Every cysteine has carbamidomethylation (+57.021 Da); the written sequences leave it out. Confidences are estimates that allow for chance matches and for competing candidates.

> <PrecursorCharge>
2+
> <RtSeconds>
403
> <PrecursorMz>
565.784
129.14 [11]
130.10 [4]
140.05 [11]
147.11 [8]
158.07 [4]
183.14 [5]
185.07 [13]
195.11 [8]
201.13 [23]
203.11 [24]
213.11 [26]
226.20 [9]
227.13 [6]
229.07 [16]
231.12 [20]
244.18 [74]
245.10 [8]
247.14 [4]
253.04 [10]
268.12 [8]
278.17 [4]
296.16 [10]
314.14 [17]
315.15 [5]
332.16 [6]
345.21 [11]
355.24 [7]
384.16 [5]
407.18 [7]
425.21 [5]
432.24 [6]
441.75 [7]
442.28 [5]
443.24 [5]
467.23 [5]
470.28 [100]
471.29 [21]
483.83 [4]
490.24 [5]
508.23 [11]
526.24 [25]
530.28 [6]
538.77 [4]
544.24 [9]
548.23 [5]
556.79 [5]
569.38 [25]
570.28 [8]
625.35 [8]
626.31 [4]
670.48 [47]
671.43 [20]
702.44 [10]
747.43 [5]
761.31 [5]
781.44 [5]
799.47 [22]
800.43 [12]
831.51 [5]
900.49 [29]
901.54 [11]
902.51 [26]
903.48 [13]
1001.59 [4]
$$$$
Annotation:
| m/z | ion |
|---|---|
| 147.11 | y1 |
| 244.18 | y2 |
| 470.28 | y4 |
| 569.38 | y5 |
| 670.48 | y6 |
| 799.47 | y7 |
| 900.49 | y8 |
| 1001.59 | y9 |
| 231.12 | b2 |
| 332.16 | b3 |
| 129.14 | y1-H2O |
| 226.20 | y2-H2O |
| 355.24 | y3-H2O |
| 781.44 | y7-H2O |
| 213.11 | b2-H2O |
| 314.14 | b3-H2O |
| 544.24 | b5-H2O |
| 203.11 | a2 |
| 556.79 | precursor-H2O^2 |
| 471.29 | y4 M+1 |
| 570.28 | y5 M+1 |
| 671.43 | y6 M+1 |
| 800.43 | y7 M+1 |
| 901.54 | y8 M+1 |
Suggested sequence: ETTETVPEPK
Confidence: very strong, 99%
Modified residues: none
Molecular formula: C48H79N11O20
Calculated mass: 1129.5503 Da
Share of listed intensity explained: 61%
Cleavages seen: 8 of 9
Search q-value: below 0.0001
Source protein: Ig family protein (Nmar_0231, A9A2Z9)
Organism: Nitrosopumilus maritimus
Measured neutral mass: 1129.553 Da
Residues the ladder does not order: P7-E8

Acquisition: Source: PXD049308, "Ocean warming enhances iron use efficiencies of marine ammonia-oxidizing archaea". Taxon: Nitrosopumilus maritimus SCM1. Digest: trypsin. Recorded on Orbitrap Fusion. Fragments were measured at unit resolution, so match them within 0.5 m/z.